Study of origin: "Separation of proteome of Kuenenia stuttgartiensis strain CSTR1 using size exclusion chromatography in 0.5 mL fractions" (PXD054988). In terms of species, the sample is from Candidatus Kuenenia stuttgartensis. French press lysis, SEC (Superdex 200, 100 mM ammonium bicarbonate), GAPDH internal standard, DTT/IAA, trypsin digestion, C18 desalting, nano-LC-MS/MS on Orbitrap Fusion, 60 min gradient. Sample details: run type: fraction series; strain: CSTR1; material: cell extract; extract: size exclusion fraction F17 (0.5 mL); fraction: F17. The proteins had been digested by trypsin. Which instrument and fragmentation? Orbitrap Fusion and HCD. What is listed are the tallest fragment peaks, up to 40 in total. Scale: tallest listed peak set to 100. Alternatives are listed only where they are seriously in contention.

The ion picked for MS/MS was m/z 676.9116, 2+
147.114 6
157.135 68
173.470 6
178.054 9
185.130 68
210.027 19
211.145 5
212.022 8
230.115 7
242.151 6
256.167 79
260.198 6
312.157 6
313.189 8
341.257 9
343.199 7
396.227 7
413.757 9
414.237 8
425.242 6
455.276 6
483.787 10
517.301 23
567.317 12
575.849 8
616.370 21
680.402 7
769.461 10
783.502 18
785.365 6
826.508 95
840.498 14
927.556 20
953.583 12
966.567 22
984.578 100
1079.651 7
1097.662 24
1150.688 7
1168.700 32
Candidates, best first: {"AIAIGTPIVGAEIK": "99%"}
Modifications: none | Monoisotopic mass: 1351.8075 Da | Error: +0.8 ppm | Matched intensity: 80% | Bond coverage: 9 of 13 | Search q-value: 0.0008 | Cleavage: one end was not made by the enzyme
Ions assigned: y1 at 147.114 | y2 at 260.198 | y5 at 517.301 | y6 at 616.370 | y8 at 826.508 | y8++ at 413.757 | y9 at 927.556 | y10 at 984.578 | y11 at 1097.662 | y12 at 1168.700 | b2 at 185.130 | b3 at 256.167 | y9-H2O++ at 455.276 | y10-H2O at 966.567 | y10-H2O++ at 483.787 | y11-H2O at 1079.651 | y12-H2O at 1150.688 | y12-H2O++ at 575.849 | a2 at 157.135 | internal PI at 211.145 | internal AIG at 242.151 | internal AIGT at 343.199 | internal PIVGAE at 567.317